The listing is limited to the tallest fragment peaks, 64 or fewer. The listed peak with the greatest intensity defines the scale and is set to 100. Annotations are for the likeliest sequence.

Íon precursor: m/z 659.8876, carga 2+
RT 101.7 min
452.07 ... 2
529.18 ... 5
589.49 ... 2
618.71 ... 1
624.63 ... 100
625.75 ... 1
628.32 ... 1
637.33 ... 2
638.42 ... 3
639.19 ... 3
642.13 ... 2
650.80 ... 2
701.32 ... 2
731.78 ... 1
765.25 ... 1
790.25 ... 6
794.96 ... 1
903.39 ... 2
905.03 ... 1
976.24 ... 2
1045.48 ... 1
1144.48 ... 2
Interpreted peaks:
903.39 b6
1144.48 b9 +AAV
650.80 precursor-18^2+
Ranked matches:
#1 (+229.16)-LADNFIAAVR | probable
Modified residues: a TMT 6/10/11-plex tag on the N-terminus; Elemental formula: C57[13C]4H100N15[15N]O16; Calculated monoisotopic mass: 1317.7608 Da; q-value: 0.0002; From protein: Leucine-rich repeat and fibronectin type-III domain-containing protein 3 (Lrfn3, Q8BLY3); Residues: 66-75

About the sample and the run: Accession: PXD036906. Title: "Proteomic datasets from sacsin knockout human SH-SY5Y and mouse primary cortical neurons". This one is from Mus musculus. The enzyme used for digestion was trypsin. Frag. method: CID. Fragments were measured at unit resolution, so match them within 0.5 m/z.